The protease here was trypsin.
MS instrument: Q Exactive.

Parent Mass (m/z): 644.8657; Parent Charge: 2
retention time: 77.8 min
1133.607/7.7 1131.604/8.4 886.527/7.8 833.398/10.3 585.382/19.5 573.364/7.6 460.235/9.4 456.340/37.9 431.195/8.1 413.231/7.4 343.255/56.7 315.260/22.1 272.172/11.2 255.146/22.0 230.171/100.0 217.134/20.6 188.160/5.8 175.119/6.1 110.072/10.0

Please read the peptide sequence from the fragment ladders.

For precursor m/z 644.8657 and charge 2+: neutral mass 1287.717 Da.

y series, read from the C-terminus, beginning at water plus a proton (19.018):
y1 175.119: +156.101 = R
y2 272.172: +97.053 = P
y4 460.235: +188.063 = perhaps G + M, or S + T (order unknown)
y? 833.398: +373.163 = a gap (residues unknown)
From the final y ion to the full peptide (MH+): 455.33 = a gap consistent with L/I + L/I, after taking off the terminal +229.16

From the N-terminus, the b series, with one proton (1.007) as its origin:
b1 343.255: +342.248 = L/I with the terminal +229.16
b2 456.340: +113.085 = L/I
b? 886.527: +430.187 = a gap (residues unknown)
From the end of the b ladder to the whole peptide (MH+, less water): 384.19 = a gap (residues unknown)

Joining the ladders at b 886.527 and y 460.235: 57.03 = G
Joining the ladders at b 886.527 and y 272.172: 131.03 = M

That gives [TMT6plex]-LL(373.163 Da)GMPR; these steps do not settle the rest. L stands for leucine or isoleucine, which have the same mass.

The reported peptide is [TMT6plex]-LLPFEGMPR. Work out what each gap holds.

373.163 Da is PFE, whose residues add up to 373.164.
Its calculated mass is 1287.721 Da, and the precursor gives 1287.717.

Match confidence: 0.99
Interpreted peaks:
y1 175.119
cleaved tag 230.171
y2-NH3 255.146
y2 272.172
a1 315.260
b1 343.255
internal-PFEG 431.195
b2 456.340
y4 460.235
y7 833.398
b6 886.527